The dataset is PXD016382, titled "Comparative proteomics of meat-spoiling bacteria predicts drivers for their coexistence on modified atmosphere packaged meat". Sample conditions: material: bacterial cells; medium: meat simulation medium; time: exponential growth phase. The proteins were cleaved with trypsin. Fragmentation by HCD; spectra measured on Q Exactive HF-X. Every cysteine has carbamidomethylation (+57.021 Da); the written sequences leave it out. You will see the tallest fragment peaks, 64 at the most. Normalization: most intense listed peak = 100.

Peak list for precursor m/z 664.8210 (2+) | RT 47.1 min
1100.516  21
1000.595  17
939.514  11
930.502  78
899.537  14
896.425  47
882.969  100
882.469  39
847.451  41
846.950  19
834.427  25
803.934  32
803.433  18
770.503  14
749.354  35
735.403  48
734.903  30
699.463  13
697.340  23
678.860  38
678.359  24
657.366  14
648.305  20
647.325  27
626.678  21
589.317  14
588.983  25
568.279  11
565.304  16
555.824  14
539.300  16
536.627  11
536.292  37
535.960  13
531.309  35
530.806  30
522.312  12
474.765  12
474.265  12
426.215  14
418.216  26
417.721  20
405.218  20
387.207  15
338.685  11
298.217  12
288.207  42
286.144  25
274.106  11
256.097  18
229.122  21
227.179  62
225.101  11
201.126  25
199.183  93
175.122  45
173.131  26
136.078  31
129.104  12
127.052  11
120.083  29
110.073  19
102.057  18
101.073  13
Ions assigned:
- 175.12: y1+ +R
- 405.22: y3+ +TE
- 648.31: y5+ +NE
- 749.35: y6+ +T
- 896.43: y7+ +F
- 1100.52: y9+ +GF
- 229.12: b2+ +LD
- 286.14: b3+ +G
- 387.21: y3-H2O+
- 201.13: a2+
- 102.06: E immonium
- 120.08: F immonium
Top candidate: LDGFFTNETER - confident, 99%
Formula: C58H85N15O21
Error: +17.3 ppm
Matched intensity: 19%
Bonds covered: 7 of 10
Protein match: GP-PDE domain-containing protein (CNY62_10910, A0A291C0D9)
Observed mass: 1327.627 Da
Order not shown by the fragments: L1-D2, N7-E8, T9-E10